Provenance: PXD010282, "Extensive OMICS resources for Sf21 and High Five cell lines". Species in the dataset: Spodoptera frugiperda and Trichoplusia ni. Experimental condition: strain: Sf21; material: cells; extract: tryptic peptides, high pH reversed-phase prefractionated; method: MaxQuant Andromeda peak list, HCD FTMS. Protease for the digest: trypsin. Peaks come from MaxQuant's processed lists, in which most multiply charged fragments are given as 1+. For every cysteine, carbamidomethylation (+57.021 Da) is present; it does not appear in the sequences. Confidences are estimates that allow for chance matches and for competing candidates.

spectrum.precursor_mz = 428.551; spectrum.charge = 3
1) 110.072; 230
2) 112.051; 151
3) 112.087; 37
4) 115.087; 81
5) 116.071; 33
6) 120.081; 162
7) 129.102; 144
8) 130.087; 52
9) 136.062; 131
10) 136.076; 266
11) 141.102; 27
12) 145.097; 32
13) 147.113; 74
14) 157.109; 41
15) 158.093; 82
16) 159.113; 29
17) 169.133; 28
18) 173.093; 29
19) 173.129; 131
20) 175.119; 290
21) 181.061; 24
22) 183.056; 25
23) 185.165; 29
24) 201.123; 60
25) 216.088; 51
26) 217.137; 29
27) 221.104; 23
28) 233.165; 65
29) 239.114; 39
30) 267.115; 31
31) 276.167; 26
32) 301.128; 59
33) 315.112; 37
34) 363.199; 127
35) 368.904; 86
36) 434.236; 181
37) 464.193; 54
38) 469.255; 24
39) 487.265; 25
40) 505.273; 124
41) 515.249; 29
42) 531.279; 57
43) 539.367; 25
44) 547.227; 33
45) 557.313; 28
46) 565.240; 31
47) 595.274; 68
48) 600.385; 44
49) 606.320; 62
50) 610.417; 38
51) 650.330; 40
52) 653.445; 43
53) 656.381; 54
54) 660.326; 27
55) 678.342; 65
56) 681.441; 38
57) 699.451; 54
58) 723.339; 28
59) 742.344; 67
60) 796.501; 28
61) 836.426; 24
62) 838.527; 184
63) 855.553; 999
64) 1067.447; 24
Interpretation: YYHTITAASTR
Est. probability: 0.99
PTMs: none | Matched intensity: 31% | Bond coverage: 8 of 10 | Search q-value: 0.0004 | Neutral mass: 1282.631 Da
Peaks accounted for: 110.072 [immonium H] | 112.087 [immonium R-NH3] | 136.076 [immonium Y] | 157.109 [y1-H2O] | 158.093 [y1-NH3] | 175.119 [y1] | 276.167 [y2] | 363.199 [y3] | 434.236 [y4] | 464.193 [b3] | 487.265 [y5-H2O] | 505.273 [y5] | 547.227 [b4-H2O] | 565.240 [b4] | 606.320 [y6]